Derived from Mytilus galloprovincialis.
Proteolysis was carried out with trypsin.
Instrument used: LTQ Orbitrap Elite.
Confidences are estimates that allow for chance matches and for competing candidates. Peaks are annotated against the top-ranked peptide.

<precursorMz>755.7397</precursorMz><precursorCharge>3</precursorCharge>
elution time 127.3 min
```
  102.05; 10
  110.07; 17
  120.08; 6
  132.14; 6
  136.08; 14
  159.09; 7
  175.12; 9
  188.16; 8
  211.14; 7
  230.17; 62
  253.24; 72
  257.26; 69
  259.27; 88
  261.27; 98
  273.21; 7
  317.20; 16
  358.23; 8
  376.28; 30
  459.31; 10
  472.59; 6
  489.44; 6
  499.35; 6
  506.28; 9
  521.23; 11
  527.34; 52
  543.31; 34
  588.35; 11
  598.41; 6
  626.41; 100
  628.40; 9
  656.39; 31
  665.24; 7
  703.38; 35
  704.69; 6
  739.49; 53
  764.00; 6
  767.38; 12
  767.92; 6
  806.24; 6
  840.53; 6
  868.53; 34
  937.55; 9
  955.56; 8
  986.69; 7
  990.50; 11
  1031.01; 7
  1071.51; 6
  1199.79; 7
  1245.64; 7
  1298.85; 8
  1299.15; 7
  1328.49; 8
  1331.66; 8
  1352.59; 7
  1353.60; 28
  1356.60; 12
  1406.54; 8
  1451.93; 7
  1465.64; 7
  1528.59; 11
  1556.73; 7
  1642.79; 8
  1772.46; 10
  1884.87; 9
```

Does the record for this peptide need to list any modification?
Yes. Mods: a TMT 6/10/11-plex tag on the N-terminus, oxidation on M16 and a TMT 6/10/11-plex tag on K17.

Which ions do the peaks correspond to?
b4 at 626.41, whole tag at 230.17, b5 at 739.49, b3 at 527.34, y4-CH4SO at 703.38, b6 at 868.53, y1 at 376.28, b1 at 317.20, y4 at 767.38, y3-CH4SO at 588.35, imm. E at 102.05, y2-CH4SO at 459.31, y2-NH3 at 506.28, b7-H2O at 937.55, b7 at 955.56, a4 at 598.41, a6 at 840.53, a3 at 499.35

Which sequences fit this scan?
(tmt)-SPIVLESTGTGNIDEM(ox)K(tmt)
Certainty: 99%